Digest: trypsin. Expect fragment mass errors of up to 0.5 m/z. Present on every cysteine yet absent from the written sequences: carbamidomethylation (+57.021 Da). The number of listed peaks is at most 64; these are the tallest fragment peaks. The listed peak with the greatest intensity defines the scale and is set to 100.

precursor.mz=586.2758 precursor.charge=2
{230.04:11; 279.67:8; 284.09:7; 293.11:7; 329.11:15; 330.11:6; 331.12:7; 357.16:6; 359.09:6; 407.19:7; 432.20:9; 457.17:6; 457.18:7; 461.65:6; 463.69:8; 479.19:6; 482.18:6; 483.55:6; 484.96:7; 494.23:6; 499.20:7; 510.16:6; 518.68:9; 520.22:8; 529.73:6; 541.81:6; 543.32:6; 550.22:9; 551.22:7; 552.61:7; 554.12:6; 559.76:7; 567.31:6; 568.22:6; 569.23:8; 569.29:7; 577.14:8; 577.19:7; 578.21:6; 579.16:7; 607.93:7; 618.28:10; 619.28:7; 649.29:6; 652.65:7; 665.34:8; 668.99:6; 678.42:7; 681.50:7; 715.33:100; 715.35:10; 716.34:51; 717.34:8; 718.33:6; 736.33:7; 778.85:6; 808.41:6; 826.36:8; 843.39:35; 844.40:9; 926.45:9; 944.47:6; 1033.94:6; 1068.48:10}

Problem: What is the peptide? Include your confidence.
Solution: NDVQPWQER (confident)

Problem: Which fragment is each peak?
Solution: 230.04 (b(2)), 329.11 (b(3)), 432.20 (y(3)), 457.18 (b(4)), 520.22 (y(8)-H2O 2+), 577.14 (precursor-H2O 2+), 618.28 (y(4)), 715.33 (y(5)), 826.36 (y(6)-NH3), 843.39 (y(6)), 844.40 (y(6) M+1)

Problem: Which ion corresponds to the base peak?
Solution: The peak at m/z 715.33 is assigned to y(5), which represents the last 5 residues (PWQER), charge 1+.

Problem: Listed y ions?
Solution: y3, y4, y5 and y6.

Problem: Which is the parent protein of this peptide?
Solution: Photosystem II CP43 reaction center protein (psbC, P05700), residues 370 to 378.

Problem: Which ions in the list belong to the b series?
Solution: b2, b3 and b4.